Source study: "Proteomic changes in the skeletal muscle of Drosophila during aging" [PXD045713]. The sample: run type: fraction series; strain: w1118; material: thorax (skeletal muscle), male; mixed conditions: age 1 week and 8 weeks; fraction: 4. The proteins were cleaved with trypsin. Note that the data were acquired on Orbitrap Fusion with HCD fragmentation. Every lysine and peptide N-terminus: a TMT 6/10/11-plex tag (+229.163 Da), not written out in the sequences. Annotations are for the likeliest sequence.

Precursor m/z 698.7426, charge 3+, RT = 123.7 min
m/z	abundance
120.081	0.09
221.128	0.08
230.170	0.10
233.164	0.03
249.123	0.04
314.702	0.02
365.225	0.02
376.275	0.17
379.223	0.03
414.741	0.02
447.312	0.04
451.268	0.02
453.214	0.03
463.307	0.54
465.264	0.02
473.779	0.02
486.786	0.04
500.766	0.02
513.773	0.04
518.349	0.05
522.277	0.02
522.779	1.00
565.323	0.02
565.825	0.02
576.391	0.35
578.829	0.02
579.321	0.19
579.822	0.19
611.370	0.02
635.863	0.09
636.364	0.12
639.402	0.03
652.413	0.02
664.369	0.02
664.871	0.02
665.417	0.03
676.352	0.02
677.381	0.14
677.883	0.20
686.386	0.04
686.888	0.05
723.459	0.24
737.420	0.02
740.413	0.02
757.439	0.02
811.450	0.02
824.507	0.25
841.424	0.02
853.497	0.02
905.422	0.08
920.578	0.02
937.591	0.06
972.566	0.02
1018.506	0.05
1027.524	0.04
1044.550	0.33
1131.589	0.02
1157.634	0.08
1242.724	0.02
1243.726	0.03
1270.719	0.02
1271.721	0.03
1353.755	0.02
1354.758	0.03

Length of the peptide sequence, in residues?
Number of residues: 14.

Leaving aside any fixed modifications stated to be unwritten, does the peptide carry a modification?
Nope.

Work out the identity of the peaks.
ion	m/z
imm. F	120.081
int. TF-CO	221.128
intact tag	230.170
int. TF	249.123
b3++	314.702
y1	376.275
b4++	379.223
b5++	414.741
y2	463.307
b6++	465.264
b7-H2O++	513.773
b7++	522.779
y3	576.391
b8++	579.321
b8++ M+1	579.822
b3-NH3	611.370
b9++	635.863
b9++ M+1	636.364
b10-H2O++	677.381
b10-H2O++ M+1	677.883
b10++	686.386
b10++ M+1	686.888
y4	723.459
b4-NH3	740.413
b4	757.439
b5-NH3	811.450
y5	824.507
y6	937.591
b7-NH3	1027.524
b7	1044.550
b8	1157.634
a9	1242.724
a9 M+1	1243.726
b9	1270.719
b9 M+1	1271.721
b10-H2O	1353.755
b10-H2O M+1	1354.758

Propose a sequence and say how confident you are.
RIEEATDILTFLSK (prob. 0.99)
Apparently also in the isolation window: GM[Oxidation]LENDLLLSTFAAK, 3+, precursor 699.72. Ions: y2 447.312, y3 518.349, y4 665.417, b4 676.352, y6 853.497, b6 905.422, b7 1018.506, b8 1131.589